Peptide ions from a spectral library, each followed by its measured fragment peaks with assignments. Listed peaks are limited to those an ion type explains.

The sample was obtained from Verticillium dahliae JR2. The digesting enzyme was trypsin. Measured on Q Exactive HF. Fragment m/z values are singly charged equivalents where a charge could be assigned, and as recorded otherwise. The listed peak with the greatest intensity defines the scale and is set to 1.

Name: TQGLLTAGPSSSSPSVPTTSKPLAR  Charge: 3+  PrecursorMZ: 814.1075
171.113 0.020 "int. GL" | 175.120 0.045 "y1+" |
185.092 0.032 "int. PS" | 197.129 0.011 "int. VP" |
212.103 0.013 "b2-H2O+" | 215.139 0.027 "int. LT" |
230.114 0.125 "b2+" | 269.125 0.023 "b3-H2O+" |
284.196 0.022 "int. GLL" | 287.135 0.182 "b3+" |
299.170 0.031 "int. QGL" | 343.197 0.012 "int. LTAG" |
372.225 0.063 "a4+" | 382.212 0.020 "b4-H2O+" |
385.246 0.013 "int. GLLT" | 400.220 0.076 "b4+" |
456.293 0.142 "y4+" | 485.306 0.021 "a5+" |
495.290 0.029 "b5-H2O+" | 496.281 0.013 "b5-NH3+" |
513.303 0.031 "b5+" | 515.281 0.026 "int. PTTSK" |
584.389 0.023 "y5+" | 667.373 0.029 "b7-H2O+" |
671.415 0.024 "y6+" | 724.391 0.025 "b8-H2O+" |
742.414 0.026 "b8+" | 772.470 0.046 "y7+" |
873.519 0.043 "y8+" | 952.541 0.011 "y9-H2O+" |
953.531 0.017 "y9-NH3+" | 970.568 1.000 "y9+" |
1021.044 0.011 "y21++" | 1069.635 0.026 "y10+" |
1156.657 0.026 "y11+" | 1253.724 0.422 "y12+" |
1340.742 0.091 "y13+" | 1427.780 0.079 "y14+" |
1514.801 0.021 "y15+" | 1698.898 0.055 "y17+" |
1755.917 0.115 "y18+" | 1826.939 0.037 "y19+" |
1927.984 0.043 "y20+"
Confidence: 99%